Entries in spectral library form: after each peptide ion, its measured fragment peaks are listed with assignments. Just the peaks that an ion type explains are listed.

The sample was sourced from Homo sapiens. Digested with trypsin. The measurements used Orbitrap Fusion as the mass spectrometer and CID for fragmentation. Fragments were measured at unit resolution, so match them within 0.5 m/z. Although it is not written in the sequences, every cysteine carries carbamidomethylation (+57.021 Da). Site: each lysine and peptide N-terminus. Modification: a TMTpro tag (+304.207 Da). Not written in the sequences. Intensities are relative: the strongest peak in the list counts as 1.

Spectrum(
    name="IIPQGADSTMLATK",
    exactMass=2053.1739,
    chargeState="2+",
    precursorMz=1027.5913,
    peak_mz=[1637.86, 1636.88, 1604.91, 1603.89, 1524.77, 1523.80, 1505.78, 1503.77, 1502.79, 1432.77, 1431.81, 1319.76, 1318.68, 1299.69, 1298.72, 1241.71, 1187.78, 1086.59, 1056.63, 1055.63, 1018.70, 1000.66, 999.60, 968.56, 884.56, 819.04, 762.40, 756.53, 736.56, 623.42, 552.40, 532.38, 531.43, 503.39, 451.31, 419.30, 418.31, 390.35],
    abundance=[0.08, 0.19, 0.03, 0.06, 0.40, 1.00, 0.06, 0.05, 0.10, 0.05, 0.11, 0.02, 0.07, 0.03, 0.11, 0.03, 0.04, 0.03, 0.06, 0.21, 0.07, 0.07, 0.16, 0.04, 0.04, 0.06, 0.06, 0.05, 0.09, 0.13, 0.11, 0.06, 0.53, 0.03, 0.09, 0.03, 0.32, 0.10],
    label=["y13 iso1", "y13", "b13 iso1", "b13", "y12 iso1", "y12", "y12-H2O", "b12 iso1", "b12", "b11 iso1", "b11", "b10 iso1", "b10", "y10 iso1", "y10", "y9", "b9", "b8", "y7 iso1", "y7", "prec-H2O++", "b7 iso1", "b7", "y6", "b6", "y13++", "y12++", "b4", "y4", "y3", "y2", "b2 iso1", "b2", "a2", "y1", "b1 iso1", "b1", "a1"]
)
Estimated probability: 99%

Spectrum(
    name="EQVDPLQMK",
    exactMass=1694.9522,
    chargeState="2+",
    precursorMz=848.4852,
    peak_mz=[1262.81, 1246.65, 1245.70, 1134.68, 1115.77, 1114.68, 1035.67, 986.54, 921.64, 920.60, 903.51, 839.61, 777.44, 776.46, 759.36, 710.46, 693.34, 661.38, 633.52, 583.25, 582.36, 562.29, 451.30, 434.30],
    abundance=[0.07, 0.06, 0.13, 0.06, 0.05, 0.10, 0.16, 0.10, 0.23, 0.91, 0.04, 0.27, 0.19, 1.00, 0.04, 0.08, 0.05, 0.11, 0.05, 0.04, 0.14, 0.08, 0.15, 0.09],
    label=["y8", "b8 iso1", "b8", "y7", "b7 iso1", "b7", "y6", "b6", "y5 iso1", "y5", "y5-NH3", "prec-H2O++", "b4 iso1", "b4", "b4-NH3", "y3", "y3-NH3", "b3", "a3", "y2 iso1", "y2", "b2", "y1", "b1"]
)
Estimated probability: 99%

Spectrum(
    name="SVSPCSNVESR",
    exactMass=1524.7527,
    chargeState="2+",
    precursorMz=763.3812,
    peak_mz=[1265.73, 1264.75, 1134.64, 1035.48, 949.51, 948.54, 922.60, 754.20, 675.39, 578.46, 491.33, 473.27, 392.27, 262.19],
    abundance=[0.25, 0.66, 0.45, 0.72, 0.21, 0.81, 0.18, 1.00, 0.15, 0.76, 0.29, 0.13, 0.50, 0.34],
    label=["b9 iso1", "b9", "y10", "y9", "y8 iso1", "y8", "b6", "prec-H2O++", "b4", "b3", "b2", "y4-NH3 or b2-H2O", "b1", "y2"]
)
Estimated probability: 99%

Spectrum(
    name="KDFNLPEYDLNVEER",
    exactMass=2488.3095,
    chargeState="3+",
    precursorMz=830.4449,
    peak_mz=[1638.92, 1637.91, 1377.74, 1376.80, 1264.67, 1263.66, 1227.80, 1226.85, 1158.42, 1093.80, 1038.57, 1037.61, 979.88, 922.80, 874.58, 866.28, 808.47, 760.46, 759.44, 727.18, 662.59, 646.35, 632.43, 613.88, 557.57, 500.32, 426.85, 304.18],
    abundance=[0.13, 0.17, 0.08, 0.11, 0.54, 0.98, 0.09, 0.18, 0.33, 0.41, 0.12, 0.20, 0.23, 0.13, 0.08, 0.69, 0.07, 0.18, 0.47, 0.23, 0.07, 0.06, 0.11, 0.98, 1.00, 0.09, 0.59, 0.10],
    label=["y13 iso1", "y13", "y11 iso1", "y11", "y10 iso1", "y10", "b5 iso1", "b5", "b14++", "b13++", "y8 iso1", "y8", "b11++", "b10++", "y7", "b9++", "b8++", "y6 iso1", "y6", "b7++", "b6++", "y5", "y10++", "b5++", "b4++", "b3++", "b2++", "y2"]
)
Estimated probability: 99%

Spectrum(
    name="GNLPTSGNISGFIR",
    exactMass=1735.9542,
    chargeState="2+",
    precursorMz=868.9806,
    peak_mz=[1563.83, 1562.83, 1449.79, 1376.84, 1375.67, 1261.70, 1245.69, 1159.69, 1158.63, 1149.61, 1148.64, 1051.48, 1045.62, 950.48, 860.37, 787.47, 590.26, 589.37, 579.49, 561.32, 492.32, 476.23, 362.18],
    abundance=[0.07, 0.10, 0.07, 0.04, 0.10, 0.10, 0.06, 0.06, 0.10, 0.33, 1.00, 0.05, 0.06, 0.09, 0.48, 0.08, 0.07, 0.40, 0.11, 0.23, 0.06, 0.26, 0.05],
    label=["b13 iso1", "b13", "b12", "y13 iso1", "y13", "y12", "b10", "b9 iso1", "b9", "y11 iso1", "y11", "y10", "b8", "y9", "prec-H2O++", "b5", "b3 iso1", "b3", "y5", "a3 or y5-H2O", "y4", "b2", "b1"]
)
Estimated probability: 99%